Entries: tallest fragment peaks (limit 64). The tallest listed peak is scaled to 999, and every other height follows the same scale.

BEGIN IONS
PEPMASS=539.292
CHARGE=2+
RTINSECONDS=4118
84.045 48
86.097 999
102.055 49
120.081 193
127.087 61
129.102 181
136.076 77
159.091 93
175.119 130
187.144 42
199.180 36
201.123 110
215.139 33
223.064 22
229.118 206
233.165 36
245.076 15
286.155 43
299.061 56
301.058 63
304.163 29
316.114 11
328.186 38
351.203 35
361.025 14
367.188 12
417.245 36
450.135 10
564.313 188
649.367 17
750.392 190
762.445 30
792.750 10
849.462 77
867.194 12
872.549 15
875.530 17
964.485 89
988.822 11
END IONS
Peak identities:
m/z 175.12: y1 +R
m/z 304.16: y2 +E
m/z 417.25: y3 +L
m/z 564.31: y4 +F
m/z 750.39: y5 +W
m/z 849.46: y6 +V
m/z 964.49: y7 +D
m/z 229.12: b2 +ID
m/z 328.19: b3 +V
m/z 367.19: y5-17^2
m/z 201.12: a2
m/z 286.16: internal-VW
m/z 84.05: imm E-18
m/z 86.10: imm L/I
m/z 102.06: imm E
m/z 120.08: imm F
m/z 159.09: imm W
Peptide call: IDVWFLER (99%)
Modified residues: none
Formula: C52H76N12O13
Explained intensity: 76%
Bond coverage: 7 of 7
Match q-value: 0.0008
Precursor neutral mass: 1076.569 Da
Residues whose order the peaks leave open: none

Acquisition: Proteolysis: trypsin. What were the spectra measured on? Q Exactive HF.